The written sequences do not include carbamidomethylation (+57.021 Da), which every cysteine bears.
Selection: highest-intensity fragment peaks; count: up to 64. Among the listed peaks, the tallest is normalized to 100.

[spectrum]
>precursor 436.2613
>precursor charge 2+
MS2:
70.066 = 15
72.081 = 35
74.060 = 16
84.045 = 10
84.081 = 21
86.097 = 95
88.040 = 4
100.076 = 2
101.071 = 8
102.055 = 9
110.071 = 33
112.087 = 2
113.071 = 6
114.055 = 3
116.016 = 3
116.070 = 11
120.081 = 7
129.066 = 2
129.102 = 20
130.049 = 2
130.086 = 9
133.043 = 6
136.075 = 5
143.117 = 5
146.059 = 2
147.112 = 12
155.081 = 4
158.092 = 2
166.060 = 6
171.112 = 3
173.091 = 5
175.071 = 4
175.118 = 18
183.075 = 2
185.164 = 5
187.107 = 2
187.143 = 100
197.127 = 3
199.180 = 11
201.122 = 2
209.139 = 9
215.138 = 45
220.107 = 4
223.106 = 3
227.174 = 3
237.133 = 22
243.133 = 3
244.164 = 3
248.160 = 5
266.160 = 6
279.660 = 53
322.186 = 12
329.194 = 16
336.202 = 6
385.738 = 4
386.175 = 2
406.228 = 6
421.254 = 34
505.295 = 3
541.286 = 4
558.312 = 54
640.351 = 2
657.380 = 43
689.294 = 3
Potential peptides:
1. TLVHVFR	99%
Chemical formula: C41H66N12O9; Monoisotopic mass: 870.5076 Da; Explained intensity: 72%; Bond coverage: 6 of 6; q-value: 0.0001
Interpreted peaks:
175.12  y1
322.19  y2
421.25  y3
558.31  y4
279.66  y4++
657.38  y5
329.19  y5++
385.74  y6++
215.14  b2
158.09  y1-NH3
541.29  y4-NH3
640.35  y5-NH3
197.13  b2-H2O
74.06  a1
187.14  a2
209.14  internal VH-CO
237.13  internal VH
336.20  internal VHV
72.08  immonium V
86.10  immonium L/I
110.07  immonium H
112.09  immonium R-NH3
120.08  immonium F

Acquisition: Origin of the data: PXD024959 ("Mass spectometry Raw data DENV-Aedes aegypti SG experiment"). The study's record names Aedes aegypti and Dengue virus. The digesting enzyme was trypsin.